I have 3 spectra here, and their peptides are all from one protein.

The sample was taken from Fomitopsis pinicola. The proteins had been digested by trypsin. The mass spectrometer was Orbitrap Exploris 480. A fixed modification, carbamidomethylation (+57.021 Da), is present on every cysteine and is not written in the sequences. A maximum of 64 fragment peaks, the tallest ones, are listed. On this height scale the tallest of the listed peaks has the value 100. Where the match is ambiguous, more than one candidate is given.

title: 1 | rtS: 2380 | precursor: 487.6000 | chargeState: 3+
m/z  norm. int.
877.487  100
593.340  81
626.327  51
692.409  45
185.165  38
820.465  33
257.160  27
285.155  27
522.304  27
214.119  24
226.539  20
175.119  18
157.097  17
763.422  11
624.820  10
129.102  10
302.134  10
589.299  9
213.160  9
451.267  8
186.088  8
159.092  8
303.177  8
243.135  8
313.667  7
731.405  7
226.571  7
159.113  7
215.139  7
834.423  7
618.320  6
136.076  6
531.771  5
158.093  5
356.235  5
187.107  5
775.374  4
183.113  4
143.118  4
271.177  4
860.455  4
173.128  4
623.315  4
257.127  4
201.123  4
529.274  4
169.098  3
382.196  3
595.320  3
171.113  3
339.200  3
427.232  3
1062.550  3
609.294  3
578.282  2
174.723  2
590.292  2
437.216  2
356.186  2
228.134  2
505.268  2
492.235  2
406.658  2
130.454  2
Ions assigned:
| m/z | ion |
|---|---|
| 158.093 | y1-NH3 |
| 175.119 | y1 |
| 185.165 | a2 |
| 213.160 | b2 |
| 302.134 | int. SVD |
| 303.177 | y2 |
| 313.667 | y5^2 |
| 382.196 | y6^2 |
| 437.216 | int. DLAH |
| 529.274 | y4 |
| 531.771 | y9^2 |
| 609.294 | y5-NH3 |
| 624.820 | y11^2 |
| 626.327 | y5 |
| 834.423 | y7 |
Putative IDs:
1. LVSVDLAHPPEQR 0.99

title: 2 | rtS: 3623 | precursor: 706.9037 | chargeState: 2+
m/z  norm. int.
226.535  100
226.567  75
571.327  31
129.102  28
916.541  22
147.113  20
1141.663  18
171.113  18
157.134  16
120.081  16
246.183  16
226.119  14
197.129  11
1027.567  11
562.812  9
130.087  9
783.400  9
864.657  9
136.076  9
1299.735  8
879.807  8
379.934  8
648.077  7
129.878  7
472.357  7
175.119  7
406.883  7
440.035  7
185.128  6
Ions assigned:
| m/z | ion |
|---|---|
| 129.102 | y1-H2O |
| 130.087 | y1-NH3 |
| 147.113 | y1 |
| 171.113 | b2 |
| 246.183 | y2 |
| 472.357 | y4 |
| 562.812 | y10-NH3^2 |
| 571.327 | y10^2 |
| 916.541 | y8 |
| 1027.567 | y9-NH3 |
| 1141.663 | y10 |
| 1299.735 | y12 |
Putative IDs:
1. IGTPQSEDILIVK 0.99

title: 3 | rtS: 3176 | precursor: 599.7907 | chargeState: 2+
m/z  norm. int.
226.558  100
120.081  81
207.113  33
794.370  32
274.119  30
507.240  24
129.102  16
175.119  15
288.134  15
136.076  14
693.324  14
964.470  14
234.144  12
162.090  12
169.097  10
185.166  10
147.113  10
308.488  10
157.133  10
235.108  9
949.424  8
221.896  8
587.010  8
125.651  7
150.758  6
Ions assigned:
| m/z | ion |
|---|---|
| 120.081 | F immonium |
| 129.102 | y1-H2O |
| 147.113 | y1 |
| 207.113 | a2 |
| 234.144 | y2 |
| 235.108 | b2 |
| 274.119 | b3-H2O |
| 288.134 | int. TW |
| 507.240 | y5 |
| 693.324 | y6 |
| 794.370 | y7 |
| 964.470 | y9 |
Putative IDs:
1. FSGITWSADSK 0.99

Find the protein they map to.
Prolyl endopeptidase (FOMPIDRAFT_1035541, S8EF69, Fomitopsis schrenkii).

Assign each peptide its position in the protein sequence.
FSGITWSADSK (207-217), IGTPQSEDILIVK (255-267), LVSVDLAHPPEQR (352-364).

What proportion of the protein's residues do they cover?
The sequence coverage is 37 of 746 residues, equal to 5%.